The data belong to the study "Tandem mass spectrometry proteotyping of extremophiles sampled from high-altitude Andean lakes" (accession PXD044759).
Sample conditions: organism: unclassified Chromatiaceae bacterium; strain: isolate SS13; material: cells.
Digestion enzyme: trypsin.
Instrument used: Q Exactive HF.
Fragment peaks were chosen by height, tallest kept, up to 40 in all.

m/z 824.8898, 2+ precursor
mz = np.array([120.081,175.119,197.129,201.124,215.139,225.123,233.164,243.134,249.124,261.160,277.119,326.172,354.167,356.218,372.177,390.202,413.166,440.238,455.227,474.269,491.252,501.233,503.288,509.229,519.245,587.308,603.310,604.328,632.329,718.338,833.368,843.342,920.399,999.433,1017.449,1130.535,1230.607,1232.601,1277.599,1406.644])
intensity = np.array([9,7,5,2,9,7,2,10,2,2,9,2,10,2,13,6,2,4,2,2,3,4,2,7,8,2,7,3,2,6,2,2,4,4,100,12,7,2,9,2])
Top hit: ELEFLPSDDELADR
Estimated confidence: 0.99
Could also be: none
Elemental formula: C71H109N17O28 | Calculated monoisotopic mass: 1647.7628 Da | Error: +1.4 ppm | Bonds covered: 10 of 13 | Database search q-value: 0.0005 | Measured neutral mass: 1647.765 Da | Order not fixed by the main ion series: E1-L2, L11-D13
Peaks accounted for: F immonium = 120.081 | y1 = 175.119 | a2 = 215.139 | b2-18 = 225.123 | int. FL-28 = 233.164 | b2 = 243.134 | int. EF-28 = 249.124 | int. FL = 261.160 | int. EF = 277.119 | b3-18 = 354.167 | b3 = 372.177 | int. LEF = 390.202 | y4 = 474.269 | a4 = 491.252 | b4-18 = 501.233 | int. LEFL = 503.288 | y9^2 = 509.229 | b4 = 519.245 | y5 = 603.310 | b5 = 632.329 | y6 = 718.338 | y7 = 833.368 | y8 = 920.399 | y9-18 = 999.433 | y9 = 1017.449 | y10 = 1130.535 | y11 = 1277.599 | y12 = 1406.644